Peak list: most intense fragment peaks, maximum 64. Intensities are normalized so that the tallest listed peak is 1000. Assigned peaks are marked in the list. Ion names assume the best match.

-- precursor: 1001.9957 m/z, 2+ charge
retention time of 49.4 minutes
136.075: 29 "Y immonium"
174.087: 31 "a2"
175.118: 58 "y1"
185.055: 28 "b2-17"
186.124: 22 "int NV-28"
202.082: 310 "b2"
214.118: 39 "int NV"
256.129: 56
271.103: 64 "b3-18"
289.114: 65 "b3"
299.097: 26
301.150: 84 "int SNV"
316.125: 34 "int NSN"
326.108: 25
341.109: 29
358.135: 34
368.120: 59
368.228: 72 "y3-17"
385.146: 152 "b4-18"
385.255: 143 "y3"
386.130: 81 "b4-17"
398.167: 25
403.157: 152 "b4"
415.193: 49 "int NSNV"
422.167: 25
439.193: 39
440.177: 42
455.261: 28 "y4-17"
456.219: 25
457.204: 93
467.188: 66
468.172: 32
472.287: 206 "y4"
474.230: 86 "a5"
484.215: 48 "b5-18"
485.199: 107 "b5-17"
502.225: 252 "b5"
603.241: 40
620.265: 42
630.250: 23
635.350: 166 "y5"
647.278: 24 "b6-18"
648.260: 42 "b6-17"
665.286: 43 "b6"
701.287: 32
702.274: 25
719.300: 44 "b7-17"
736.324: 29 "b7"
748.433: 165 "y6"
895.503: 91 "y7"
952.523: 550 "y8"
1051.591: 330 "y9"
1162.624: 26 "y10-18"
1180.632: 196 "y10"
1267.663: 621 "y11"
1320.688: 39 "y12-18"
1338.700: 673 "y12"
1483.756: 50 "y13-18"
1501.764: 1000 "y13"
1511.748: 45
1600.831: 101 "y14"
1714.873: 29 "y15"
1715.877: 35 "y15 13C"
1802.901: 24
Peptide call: SNSNVYASEVGFLYSPLR
Probability correct: 0.99
Other possibilities: none
Modified residues: none
Calculated mass: 2001.9796 Da
Precursor mass error: -1.4 ppm
Backbone bonds with an ion: 15 of 17
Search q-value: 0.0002
Precursor neutral mass: 2001.977 Da
Specificity: one end was not made by the enzyme

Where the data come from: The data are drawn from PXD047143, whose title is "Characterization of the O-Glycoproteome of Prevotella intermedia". The sample derives from Prevotella intermedia ATCC 25611 = DSM 20706. Sample details: strain: ATCC 25611. Proteins were subjected to digestion with trypsin. The instrument was Orbitrap Fusion Lumos.